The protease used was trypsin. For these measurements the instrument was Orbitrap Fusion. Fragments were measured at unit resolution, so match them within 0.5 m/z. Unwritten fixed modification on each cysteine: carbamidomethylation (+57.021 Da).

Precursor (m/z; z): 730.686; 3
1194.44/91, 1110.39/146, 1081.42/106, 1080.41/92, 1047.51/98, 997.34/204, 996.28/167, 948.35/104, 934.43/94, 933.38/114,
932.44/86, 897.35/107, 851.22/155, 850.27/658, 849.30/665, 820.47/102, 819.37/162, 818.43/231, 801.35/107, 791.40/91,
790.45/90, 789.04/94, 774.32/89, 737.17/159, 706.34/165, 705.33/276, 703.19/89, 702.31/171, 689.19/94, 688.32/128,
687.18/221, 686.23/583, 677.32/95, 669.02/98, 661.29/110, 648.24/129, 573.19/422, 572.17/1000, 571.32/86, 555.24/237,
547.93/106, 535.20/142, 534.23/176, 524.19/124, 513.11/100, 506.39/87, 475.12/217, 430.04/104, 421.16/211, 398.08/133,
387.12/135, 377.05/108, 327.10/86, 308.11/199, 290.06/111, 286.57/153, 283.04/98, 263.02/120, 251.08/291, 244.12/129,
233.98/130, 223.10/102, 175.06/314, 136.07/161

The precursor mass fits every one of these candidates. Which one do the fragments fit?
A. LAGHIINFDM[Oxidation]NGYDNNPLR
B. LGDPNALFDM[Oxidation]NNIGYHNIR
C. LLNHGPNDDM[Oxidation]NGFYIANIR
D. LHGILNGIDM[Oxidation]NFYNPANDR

D fits best. Matches (b and y ions) = 5 for A, 3 for B, 4 for C and 19 for D.

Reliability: 99%
Matched peaks: y1+ +R (175.06), y2+ +D (290.06), y4+ +AN (475.12), y5+ +P (572.17), y5++ (286.57), y6+ +N (686.23), y7+ +Y (849.30), y8+ +F (996.28), y9+ +N (1110.39), b2+ +LH (251.08), b3+ +G (308.11), b4+ +I (421.16), b5+ +L (534.23), b6+ +N (648.24), b7+ +G (705.33), b8+ +I (818.43), b10+ +DM[Oxidation] (1080.41), b11+ +N (1194.44), y3-NH3+ (387.12), a2+ (223.10), a7+ (677.32), a8+ (790.45), imm(Y) (136.07), y5+ isotope (573.19), y6+ isotope (687.18), b7+ isotope (706.34)